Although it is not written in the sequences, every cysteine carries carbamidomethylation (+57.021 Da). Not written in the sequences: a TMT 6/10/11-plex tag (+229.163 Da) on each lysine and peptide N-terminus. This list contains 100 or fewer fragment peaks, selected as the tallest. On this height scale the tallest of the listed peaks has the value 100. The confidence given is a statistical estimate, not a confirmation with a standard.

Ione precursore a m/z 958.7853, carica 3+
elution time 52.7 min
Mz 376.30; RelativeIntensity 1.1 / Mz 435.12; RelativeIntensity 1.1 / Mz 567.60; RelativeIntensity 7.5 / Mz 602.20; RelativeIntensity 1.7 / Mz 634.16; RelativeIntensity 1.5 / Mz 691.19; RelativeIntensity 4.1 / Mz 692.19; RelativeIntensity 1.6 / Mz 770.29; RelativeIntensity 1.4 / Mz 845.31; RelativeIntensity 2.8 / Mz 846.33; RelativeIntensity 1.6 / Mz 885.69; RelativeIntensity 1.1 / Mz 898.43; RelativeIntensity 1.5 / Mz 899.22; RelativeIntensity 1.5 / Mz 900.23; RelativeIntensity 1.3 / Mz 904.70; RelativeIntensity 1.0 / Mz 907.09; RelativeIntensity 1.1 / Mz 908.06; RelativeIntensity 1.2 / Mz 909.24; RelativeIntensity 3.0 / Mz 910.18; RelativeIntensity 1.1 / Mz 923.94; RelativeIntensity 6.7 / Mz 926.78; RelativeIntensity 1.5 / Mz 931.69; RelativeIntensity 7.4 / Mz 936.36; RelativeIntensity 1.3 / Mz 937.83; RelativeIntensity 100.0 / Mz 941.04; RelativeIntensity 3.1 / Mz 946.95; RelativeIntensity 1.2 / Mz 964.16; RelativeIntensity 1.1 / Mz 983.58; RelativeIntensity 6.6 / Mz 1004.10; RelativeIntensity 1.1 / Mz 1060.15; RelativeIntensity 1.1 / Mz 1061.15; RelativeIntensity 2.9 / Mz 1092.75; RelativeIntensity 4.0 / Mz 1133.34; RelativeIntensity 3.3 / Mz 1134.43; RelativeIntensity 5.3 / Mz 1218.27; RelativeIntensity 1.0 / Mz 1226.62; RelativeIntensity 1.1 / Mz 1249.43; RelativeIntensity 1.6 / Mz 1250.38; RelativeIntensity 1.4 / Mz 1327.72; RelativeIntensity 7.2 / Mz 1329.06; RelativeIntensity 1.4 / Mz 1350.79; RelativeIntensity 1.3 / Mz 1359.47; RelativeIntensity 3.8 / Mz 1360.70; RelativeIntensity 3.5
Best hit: ECGDLCPGTMEEKPM[+15.9949]CEK, 90%
Mods: oxidation on M15
Explained intensity: 11%
Bonds covered: 3 of 17
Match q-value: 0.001
Protein match: Insulin-like growth factor 1 receptor (IGF1R, P08069)
Observed mass: 2873.334 Da
Stretches of unproven order: E1-D4, L5-P7, G8-K13, P14-K18
Labelled peaks:
909.24  y5
1092.75  y14++
691.19  b4
1061.15  b7
983.58  b13++
692.19  b4 M+1
910.18  y5 M+1

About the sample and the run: Sample from Homo sapiens. Digestion enzyme: trypsin. The instrument was Orbitrap Fusion, and the fragmentation method was CID. Fragment tolerance: 0.5 m/z.